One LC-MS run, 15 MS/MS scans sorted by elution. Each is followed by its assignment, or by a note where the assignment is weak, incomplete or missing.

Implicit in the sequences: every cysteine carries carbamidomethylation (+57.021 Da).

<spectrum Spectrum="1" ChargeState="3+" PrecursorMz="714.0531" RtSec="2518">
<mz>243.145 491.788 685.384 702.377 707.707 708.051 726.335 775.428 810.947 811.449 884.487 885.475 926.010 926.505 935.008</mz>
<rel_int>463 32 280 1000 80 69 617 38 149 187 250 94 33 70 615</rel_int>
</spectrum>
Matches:
1. GGGVTFAARPQDHSQKLNKK at M+1, 90%
Elemental formula: C92H151N31O28
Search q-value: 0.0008
Species: Pseudomonas putida
Fragment assignments: 491.79: y8(2+), 707.71: prec-H2O(3+), 708.05: prec-NH3(3+), 775.43: y13(2+), 810.95: y14(2+), 811.45: y14(2+) M+1, 884.49: y15(2+), 926.01: y16-H2O(2+), 926.51: y16-NH3(2+), 935.01: y16(2+)

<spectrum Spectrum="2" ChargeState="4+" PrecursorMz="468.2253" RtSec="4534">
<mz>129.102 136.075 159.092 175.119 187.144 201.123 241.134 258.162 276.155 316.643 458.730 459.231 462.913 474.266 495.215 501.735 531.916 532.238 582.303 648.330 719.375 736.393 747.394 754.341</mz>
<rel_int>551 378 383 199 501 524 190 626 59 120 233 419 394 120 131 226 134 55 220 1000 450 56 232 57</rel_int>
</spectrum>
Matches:
1. HLDEHLEQLPHEDEK at M+1, 55%
2. HLDEHLEQIPHEDEK at M+1, 20%
I/L variants: identical fragment masses.
Fragment assignments for the leading candidate: 129.10: y1-H2O, 276.16: y2, 316.64: b5(2+), 495.22: b4, 501.74: b8(2+), 531.92: b13(3+), 754.34: y6

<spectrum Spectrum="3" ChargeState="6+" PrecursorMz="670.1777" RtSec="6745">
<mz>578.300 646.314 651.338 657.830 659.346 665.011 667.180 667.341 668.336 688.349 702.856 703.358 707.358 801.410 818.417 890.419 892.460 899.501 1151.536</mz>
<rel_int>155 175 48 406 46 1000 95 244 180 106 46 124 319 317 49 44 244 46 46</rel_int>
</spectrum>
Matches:
1. HTKPNPM[Oxidation]AGVQGGIVEKEAPLHASNVAIFNGETNKADR at M+2, 40%
2. HTKPNPMSGVQGGIVEKEAPLHASNVAIFNGETNKADR at M+2, 15%
The fragments do not clearly separate these candidates.
Fragment assignments for the leading candidate: 578.30: b5, 646.31: b13(2+), 668.34: y12(2+), 702.86: b14(2+), 703.36: b14(2+) M+1, 818.42: y15(2+), 890.42: y8, 1151.54: y10

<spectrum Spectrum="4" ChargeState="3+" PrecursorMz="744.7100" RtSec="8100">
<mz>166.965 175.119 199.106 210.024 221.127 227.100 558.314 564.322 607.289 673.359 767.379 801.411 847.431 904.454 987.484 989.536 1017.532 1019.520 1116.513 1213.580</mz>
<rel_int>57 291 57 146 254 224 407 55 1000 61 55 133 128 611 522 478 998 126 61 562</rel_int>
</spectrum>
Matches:
1. IDRTFVDGLPEGEQDAQIAR at M+2, 90%
Elemental formula: C95H152N28O34
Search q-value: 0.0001
Species: Pseudomonas putida
Fragment assignments: 175.12: y1, 199.11: internal PE-CO, 227.10: internal PE, 607.29: y11(2+), 673.36: y6, 801.41: y7, 847.43: b7, 904.45: b8, 987.48: y9, 989.54: a9, 1017.53: b9, 1116.51: y10, 1213.58: y11

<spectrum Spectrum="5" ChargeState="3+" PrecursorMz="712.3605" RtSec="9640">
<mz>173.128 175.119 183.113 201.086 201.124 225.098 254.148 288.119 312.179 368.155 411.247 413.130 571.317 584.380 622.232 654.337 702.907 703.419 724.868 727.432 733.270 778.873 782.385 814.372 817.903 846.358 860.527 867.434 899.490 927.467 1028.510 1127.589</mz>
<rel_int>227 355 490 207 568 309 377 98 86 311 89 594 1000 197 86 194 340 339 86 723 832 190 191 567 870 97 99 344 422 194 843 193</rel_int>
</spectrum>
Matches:
1. LSAEVADSDLDNM[Oxidation]LEVLRK at M+1, 90%
Elemental formula: C89H152N24O34S
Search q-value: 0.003
Species: Pseudomonas putida
Fragment assignments: 173.13: a2, 183.11: b2-H2O, 201.12: b2, 254.15: b3-H2O, 288.12: internal SAE, 571.32: b6, 724.87: y12(2+), 782.39: y13(2+), 817.90: y14(2+), 867.43: y15(2+)

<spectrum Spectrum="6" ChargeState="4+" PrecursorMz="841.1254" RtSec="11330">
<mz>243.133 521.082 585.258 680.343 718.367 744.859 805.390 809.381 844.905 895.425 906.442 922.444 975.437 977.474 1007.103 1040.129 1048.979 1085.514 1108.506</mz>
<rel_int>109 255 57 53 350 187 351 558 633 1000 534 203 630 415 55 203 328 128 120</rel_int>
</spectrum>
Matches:
1. ELVDAGHAFYCFCTAEELEQMRAEQQAR at M+2, 90%
Elemental formula: C142H215N41O48S3
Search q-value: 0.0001
Species: Pseudomonas putida
Fragment assignments: 243.13: b2, 680.34: y11(2+), 744.86: y12(2+), 809.38: y13(2+), 844.91: y14(2+), 895.43: y15(2+), 922.44: b9-H2O, 975.44: y16(2+), 1048.98: y17(2+), 1085.51: b10-H2O

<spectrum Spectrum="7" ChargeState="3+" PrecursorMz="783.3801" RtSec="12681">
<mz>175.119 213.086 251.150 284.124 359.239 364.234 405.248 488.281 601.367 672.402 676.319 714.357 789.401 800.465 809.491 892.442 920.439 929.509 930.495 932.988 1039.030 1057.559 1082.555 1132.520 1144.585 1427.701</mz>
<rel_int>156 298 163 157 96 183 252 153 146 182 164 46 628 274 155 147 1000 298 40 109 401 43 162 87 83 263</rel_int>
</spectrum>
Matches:
1. RWDFALMPDASQEQALEALR at M+1, 90%
Elemental formula: C103H159N29O32S
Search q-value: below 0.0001
Species: Pseudomonas putida
Fragment assignments: 175.12: y1, 213.09: internal PD, 284.12: internal PDA, 359.24: y3, 488.28: y4, 601.37: y5, 672.40: y6, 676.32: b5, 714.36: y13(2+), 789.40: b6, 800.47: y7, 892.44: a7, 920.44: b7, 929.51: y8, 1057.56: y9, 1132.52: b9, 1144.59: y10, 1427.70: y13

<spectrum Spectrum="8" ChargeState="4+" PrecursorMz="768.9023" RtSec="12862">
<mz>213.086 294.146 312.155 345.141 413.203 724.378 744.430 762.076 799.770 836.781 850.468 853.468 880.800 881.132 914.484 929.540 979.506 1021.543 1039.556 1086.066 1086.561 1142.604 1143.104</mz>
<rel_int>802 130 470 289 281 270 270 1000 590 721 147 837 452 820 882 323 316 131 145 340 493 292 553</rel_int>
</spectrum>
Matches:
1. ETVTDQLLEDQVHKNIFMGKLEDVLR at M+2, 90%
Elemental formula: C134H220N36O44S
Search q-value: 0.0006
Species: Pseudomonas putida
Fragment assignments: 213.09: b2-H2O, 312.16: b3-H2O, 345.14: internal TDQ, 413.20: b4-H2O, 724.38: y18(3+), 744.43: y6, 762.08: y19(3+), 799.77: y20(3+), 850.47: y14(2+), 880.80: y22(3+), 881.13: y22(3+) M+1, 914.48: y23(3+), 929.54: y8, 1021.54: y17(2+), 1086.07: y18(2+), 1086.56: y18(2+) M+1, 1142.60: y19(2+), 1143.10: y19(2+) M+1

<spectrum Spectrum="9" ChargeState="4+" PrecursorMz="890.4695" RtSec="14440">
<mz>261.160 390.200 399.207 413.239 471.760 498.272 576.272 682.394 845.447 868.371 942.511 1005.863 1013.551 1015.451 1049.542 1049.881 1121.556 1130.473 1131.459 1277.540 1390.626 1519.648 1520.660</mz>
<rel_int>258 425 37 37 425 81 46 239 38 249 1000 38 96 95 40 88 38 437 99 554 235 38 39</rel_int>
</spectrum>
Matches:
1. LGLEMTAQQIYSLLHKEYLQANAPYALVSHR at M+1, 55%
Fragment assignments: 399.21: y3, 413.24: b4, 471.76: y8(2+), 498.27: y4, 682.39: y6, 845.45: y7, 942.51: y8, 1013.55: y9

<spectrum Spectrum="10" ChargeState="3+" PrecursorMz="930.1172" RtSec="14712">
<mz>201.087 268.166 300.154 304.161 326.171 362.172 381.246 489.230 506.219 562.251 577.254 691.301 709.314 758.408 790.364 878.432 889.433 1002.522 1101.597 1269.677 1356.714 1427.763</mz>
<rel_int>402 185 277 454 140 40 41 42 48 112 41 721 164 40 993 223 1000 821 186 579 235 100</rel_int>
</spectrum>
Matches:
1. AEVFDFPVEYYASPAVIVVNASDER at M+1, 99%
Elemental formula: C128H187N29O41
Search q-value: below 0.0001
Species: Pseudomonas putida
Fragment assignments: 201.09: b2, 268.17: internal PAV, 300.15: b3, 304.16: y2, 326.17: internal PVE, 362.17: internal VFD, 381.25: internal PAVI, 489.23: internal PVEY, 506.22: y4, 562.25: b5, 577.25: y5, 691.30: y6, 709.31: b6, 790.36: y7, 889.43: y8, 1002.52: y9, 1101.60: y10, 1269.68: y12, 1356.71: y13, 1427.76: y14

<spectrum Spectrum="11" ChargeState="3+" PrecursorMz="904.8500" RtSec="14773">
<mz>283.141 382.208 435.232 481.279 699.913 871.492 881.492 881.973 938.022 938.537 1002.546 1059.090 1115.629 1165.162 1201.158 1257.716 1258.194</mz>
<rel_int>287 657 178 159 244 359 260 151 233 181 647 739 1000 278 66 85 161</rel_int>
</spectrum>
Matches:
1. VPNAVLLEIFTDSGVGTLITNRKPR at M+2, 90%
Elemental formula: C121H204N34O36
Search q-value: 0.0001
Species: Pseudomonas putida
Fragment assignments: 283.14: internal PNA, 382.21: b4, 481.28: b5, 699.91: y13(2+), 881.49: y16(2+), 938.02: y17(2+), 1002.55: y18(2+), 1059.09: y19(2+), 1115.63: y20(2+), 1165.16: y21(2+), 1257.72: y23(2+)

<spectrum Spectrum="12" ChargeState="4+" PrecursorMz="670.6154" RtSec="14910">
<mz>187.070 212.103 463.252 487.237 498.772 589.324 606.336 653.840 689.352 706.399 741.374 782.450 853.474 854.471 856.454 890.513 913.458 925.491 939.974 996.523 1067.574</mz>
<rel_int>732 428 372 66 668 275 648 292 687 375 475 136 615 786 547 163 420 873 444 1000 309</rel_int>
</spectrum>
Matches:
1. KLPNDVWLGGWSLGGMLASALAHKR at M+2, 55%
Fragment assignments: 606.34: y12(2+), 706.40: y14(2+), 782.45: y7, 856.45: y17(2+), 939.97: b18-NH3(2+)

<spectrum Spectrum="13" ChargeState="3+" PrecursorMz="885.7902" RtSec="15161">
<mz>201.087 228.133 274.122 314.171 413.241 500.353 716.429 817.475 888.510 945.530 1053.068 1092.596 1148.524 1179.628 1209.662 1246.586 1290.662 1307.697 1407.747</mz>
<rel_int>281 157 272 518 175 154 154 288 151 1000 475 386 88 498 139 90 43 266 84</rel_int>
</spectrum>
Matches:
1. AELVESGFNEAVVQSFGATTDLLVR at M+3, 80%
2. AELVQSGFDEAVVQSFGATTDLLVR at M+3, 15%
The fragments do not clearly separate these candidates.
Fragment assignments for the leading candidate: 201.09: b2, 228.13: internal VQ, 314.17: b3, 413.24: b4, 500.35: y4, 716.43: y6, 817.48: y7, 888.51: y8, 945.53: y9, 1092.60: y10, 1179.63: y11, 1246.59: b12, 1290.66: y12-NH3, 1307.70: y12

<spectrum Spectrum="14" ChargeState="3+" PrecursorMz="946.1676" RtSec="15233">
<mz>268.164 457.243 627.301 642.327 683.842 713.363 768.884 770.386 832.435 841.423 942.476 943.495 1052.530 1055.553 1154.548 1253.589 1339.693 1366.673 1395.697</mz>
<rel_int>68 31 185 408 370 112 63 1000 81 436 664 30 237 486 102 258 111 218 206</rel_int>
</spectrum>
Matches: not identified

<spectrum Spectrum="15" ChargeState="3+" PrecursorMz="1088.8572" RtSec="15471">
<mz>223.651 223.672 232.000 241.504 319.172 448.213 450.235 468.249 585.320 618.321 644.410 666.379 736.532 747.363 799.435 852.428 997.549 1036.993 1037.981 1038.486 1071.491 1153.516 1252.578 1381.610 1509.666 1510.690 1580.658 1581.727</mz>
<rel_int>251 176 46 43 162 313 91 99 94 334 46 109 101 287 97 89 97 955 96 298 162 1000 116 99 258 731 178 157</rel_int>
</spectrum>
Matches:
1. EGVSLVVDPM[Oxidation]SFQYLAGAEVDYQEGLEGSR at M+3, 65%
2. EGVSLVVDPMSYQYLAGAEVDYQEGLEGSR at M+3, 25%
The fragments do not clearly separate these candidates.
Fragment assignments for the leading candidate: 319.17: y3, 448.21: y4, 468.25: b5-H2O, 585.32: b6, 618.32: y6, 666.38: b7-H2O, 747.36: y7, 799.44: b8, 1038.49: y9, 1153.52: y10, 1252.58: y11, 1381.61: y12, 1509.67: y14

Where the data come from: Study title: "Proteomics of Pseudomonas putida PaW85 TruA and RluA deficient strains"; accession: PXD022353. Species of origin: Pseudomonas putida KT2440. Conditions of this sample: strain: PaW85 (KT2440 isogenic); material: whole cells; genotype: truA deletion; medium: M9 glucose + casamino acids; time: mid-log phase. Digestion protease: trypsin. Data acquired on LTQ Orbitrap XL.